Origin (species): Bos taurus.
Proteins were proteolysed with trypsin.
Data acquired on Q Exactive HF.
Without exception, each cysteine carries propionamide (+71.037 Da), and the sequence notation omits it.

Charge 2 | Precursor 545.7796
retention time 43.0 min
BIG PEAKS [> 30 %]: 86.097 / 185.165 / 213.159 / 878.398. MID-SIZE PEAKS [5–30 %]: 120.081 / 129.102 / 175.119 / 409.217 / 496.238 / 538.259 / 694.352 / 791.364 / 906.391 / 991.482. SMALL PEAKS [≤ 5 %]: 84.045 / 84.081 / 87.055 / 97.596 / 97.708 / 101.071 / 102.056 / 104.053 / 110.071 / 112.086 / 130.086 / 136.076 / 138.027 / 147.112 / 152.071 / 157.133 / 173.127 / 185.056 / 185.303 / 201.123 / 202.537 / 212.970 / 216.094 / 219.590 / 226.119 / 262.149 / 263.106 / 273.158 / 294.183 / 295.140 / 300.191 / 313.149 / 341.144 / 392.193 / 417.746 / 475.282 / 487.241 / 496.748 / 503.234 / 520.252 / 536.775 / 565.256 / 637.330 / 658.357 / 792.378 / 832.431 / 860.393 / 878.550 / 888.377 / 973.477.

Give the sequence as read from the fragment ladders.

Neutral precursor mass: 1089.545 Da, from m/z 545.7796 at charge 2+.

We read the y series from the C-terminus, starting from water plus a proton (19.018):
y1 175.119: +156.101 = R
y2 262.149: +87.030 = S
y3 409.217: +147.068 = F
y4 538.259: +129.042 = E
y5 637.330: +99.071 = V
y6 694.352: +57.022 = G
y7 791.364: +97.012 = N(-17.03)
y8 878.398: +87.034 = S
y9 991.482: +113.084 = L/I
Last y -> MH+ (whole peptide): 99.07 = V

We read the b series from the N-terminus, starting from a proton (1.007):
b2 213.159: +212.152 = a gap (could be L/I + V, in either order)
b3 300.191: +87.032 = S

The matched peptide reads VLSN[Ammonia-loss]GVEFSR and has a calculated mass of 1089.545 Da. The ladders do not distinguish L from I.

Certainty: strong
What each peak is:
* 185.165 = a2
* 878.398 = y8
* 86.097 = immonium L/I
* 213.159 = b2
* 991.482 = y9
* 538.259 = y4
* 409.217 = y3
* 175.119 = y1
* 694.352 = y6
* 791.364 = y7
* 120.081 = immonium F
* 496.238 = y9(2+)
* 201.123 = int LS
* 341.144 = int SN[Ammonia-loss]GV
* 262.149 = y2
* 860.393 = y8-H2O
* 536.775 = p-H2O(2+)
* 392.193 = y3-NH3
* 300.191 = b3
* 185.056 = int SN[Ammonia-loss]
* 973.477 = y9-H2O
* 637.330 = y5
* 487.241 = y9-H2O(2+)
* 102.056 = immonium E
* 173.127 = int LS-CO
* 520.252 = y4-H2O
* 84.045 = immonium E-H2O
* 112.086 = immonium R-NH3